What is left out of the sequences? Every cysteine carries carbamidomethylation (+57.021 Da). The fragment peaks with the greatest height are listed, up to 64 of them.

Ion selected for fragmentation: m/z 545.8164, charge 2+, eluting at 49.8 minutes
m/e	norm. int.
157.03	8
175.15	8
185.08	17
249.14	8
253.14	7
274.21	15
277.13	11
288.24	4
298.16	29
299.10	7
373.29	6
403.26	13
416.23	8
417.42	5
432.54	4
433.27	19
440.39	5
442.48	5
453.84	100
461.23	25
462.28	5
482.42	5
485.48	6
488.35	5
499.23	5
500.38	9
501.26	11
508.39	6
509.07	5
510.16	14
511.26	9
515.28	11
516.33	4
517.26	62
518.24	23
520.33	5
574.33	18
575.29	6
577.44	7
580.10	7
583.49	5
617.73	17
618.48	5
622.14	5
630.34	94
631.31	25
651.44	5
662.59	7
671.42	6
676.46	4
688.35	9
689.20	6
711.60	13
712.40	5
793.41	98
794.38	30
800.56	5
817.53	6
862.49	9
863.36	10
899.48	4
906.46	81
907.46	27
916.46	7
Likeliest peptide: AILYLNEVR (very strong, 99%)
Modifications: none | Formula: C50H83N13O14 | Matched intensity: 75% | Bond coverage: 7 of 8 | Protein: Vacuolar protein sorting-associated protein 13 VPS13 adaptor binding domain-containing protein (TCDM_08061, V5AT23) | Taxon: Trypanosoma cruzi | Precursor neutral mass: 1089.618 Da
Fragment annotation: 453.84 -> y7++, 793.41 -> y6, 630.34 -> y5, 906.46 -> y7, 517.26 -> y4, 794.38 -> y6 iso1, 298.16 -> b3, 907.46 -> y7 iso1, 461.23 -> b4, 631.31 -> y5 iso1, 518.24 -> y4 iso1, 433.27 -> a4, 574.33 -> b5, 185.08 -> b2, 274.21 -> y2, 403.26 -> y3, 501.26 -> y8-H2O++, 688.35 -> b6, 175.15 -> y1, 157.03 -> y1-H2O or a2, 916.46 -> b8, 575.29 -> b5 iso1, 817.53 -> b7, 671.42 -> b6-NH3, 499.23 -> y4-H2O, 462.28 -> b4 iso1, 899.48 -> b8-NH3

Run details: The sample was prepared from Trypanosoma cruzi Dm28c. Conditions of this sample: strain: Dm28c; genotype: wild type. Protease for the digest: trypsin. Spectra from LTQ Orbitrap XL ETD. Expect fragment mass errors of up to 0.5 m/z.